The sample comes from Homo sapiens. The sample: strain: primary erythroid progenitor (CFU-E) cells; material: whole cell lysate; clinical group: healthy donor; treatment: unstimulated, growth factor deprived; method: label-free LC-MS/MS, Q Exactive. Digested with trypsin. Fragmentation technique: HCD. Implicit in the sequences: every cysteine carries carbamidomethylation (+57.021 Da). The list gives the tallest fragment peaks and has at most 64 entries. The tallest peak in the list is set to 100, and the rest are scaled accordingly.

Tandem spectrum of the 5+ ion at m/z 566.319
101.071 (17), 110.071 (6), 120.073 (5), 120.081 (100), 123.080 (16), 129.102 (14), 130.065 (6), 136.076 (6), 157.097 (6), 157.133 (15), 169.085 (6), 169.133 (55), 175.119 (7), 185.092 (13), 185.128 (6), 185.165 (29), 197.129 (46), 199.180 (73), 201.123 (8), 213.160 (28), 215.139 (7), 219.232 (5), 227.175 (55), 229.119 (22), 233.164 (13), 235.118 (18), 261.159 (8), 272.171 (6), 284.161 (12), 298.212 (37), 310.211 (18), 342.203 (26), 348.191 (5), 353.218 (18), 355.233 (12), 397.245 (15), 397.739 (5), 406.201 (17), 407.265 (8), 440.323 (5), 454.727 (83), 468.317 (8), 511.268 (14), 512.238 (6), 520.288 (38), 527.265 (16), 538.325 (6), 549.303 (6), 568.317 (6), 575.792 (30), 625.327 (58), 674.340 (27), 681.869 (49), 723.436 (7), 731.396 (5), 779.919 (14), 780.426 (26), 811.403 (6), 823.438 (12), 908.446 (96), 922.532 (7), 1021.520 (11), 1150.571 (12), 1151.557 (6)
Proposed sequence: IIALGPTGAQFLSPVIVEIPHFASHGR, probability 0.99
Modified residues: none; Formula: C132H207N35O34; Protein's organism: Homo sapiens; Observed mass: 2826.559 Da; Stretches of unproven order: L4-G5, P6-G8, A9-Q10, F11-L12, A23-G26
Fragment annotation:
ion	m/z
Imm-Q	101.071
Imm-H	110.071
Imm-F	120.081
int SP-CO	157.097
int IA-CO	157.133
int PV-CO	169.133
y1	175.119
int SP	185.092
int IA	185.128
int VI-CO	185.165
int PV	197.129
a2	199.180
int LS	201.123
int VI	213.160
b2	227.175
int VE	229.119
int FL-CO	233.164
int PH	235.118
int FL	261.159
int SPV	284.161
b3	298.212
int PVI	310.211
int IVE	342.203
int FLS	348.191
int IALG	355.233
int LSPV	397.245
y7++	406.201
a5	440.323
y8++	454.727
b5	468.317
y9++	511.268
y14+++	520.288
y5	527.265
int PVIVE	538.325
y15+++	549.303
y10++	575.792
y11++	625.327
y6	674.340
y12++	681.869
b8	723.436
y13++	731.396
y14++	779.919
y14++ iso1	780.426
y7	811.403
y15++	823.438
y8	908.446
b10	922.532
y9	1021.520
y10	1150.571